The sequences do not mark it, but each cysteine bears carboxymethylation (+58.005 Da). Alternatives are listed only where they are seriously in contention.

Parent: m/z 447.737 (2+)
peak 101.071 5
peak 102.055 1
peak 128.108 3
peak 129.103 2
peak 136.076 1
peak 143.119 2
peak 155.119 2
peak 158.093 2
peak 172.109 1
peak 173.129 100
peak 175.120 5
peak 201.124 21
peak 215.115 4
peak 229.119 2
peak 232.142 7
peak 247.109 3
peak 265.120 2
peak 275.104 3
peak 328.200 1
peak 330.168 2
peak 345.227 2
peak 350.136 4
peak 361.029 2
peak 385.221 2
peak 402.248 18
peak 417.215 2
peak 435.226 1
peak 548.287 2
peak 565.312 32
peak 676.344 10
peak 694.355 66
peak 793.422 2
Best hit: TVEYGIGR
Certainty: confident
Calculated monoisotopic mass: 893.4607 Da
Share of listed intensity explained: 91%
Cleavages seen: 7 of 7
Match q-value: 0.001
Measured neutral mass: 893.459 Da
Stretches of unproven order: none
Annotated peaks: 175.120 [y1]; 232.142 [y2]; 345.227 [y3]; 402.248 [y4]; 565.312 [y5]; 694.355 [y6]; 793.422 [y7]; 201.124 [b2]; 330.168 [b3]; 158.093 [y1-NH3]; 215.115 [y2-NH3]; 328.200 [y3-NH3]; 385.221 [y4-NH3]; 548.287 [y5-NH3]; 676.344 [y6-H2O]; 173.129 [a2]; 229.119 [internal-VE]; 350.136 [internal-EYG]; 102.055 [immonium E]; 136.076 [immonium Y]

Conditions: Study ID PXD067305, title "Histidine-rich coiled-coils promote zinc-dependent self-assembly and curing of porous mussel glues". Taxon: Mytilus edulis. Proteins were subjected to digestion with trypsin. Tandem mass spectra were obtained on Orbitrap Fusion.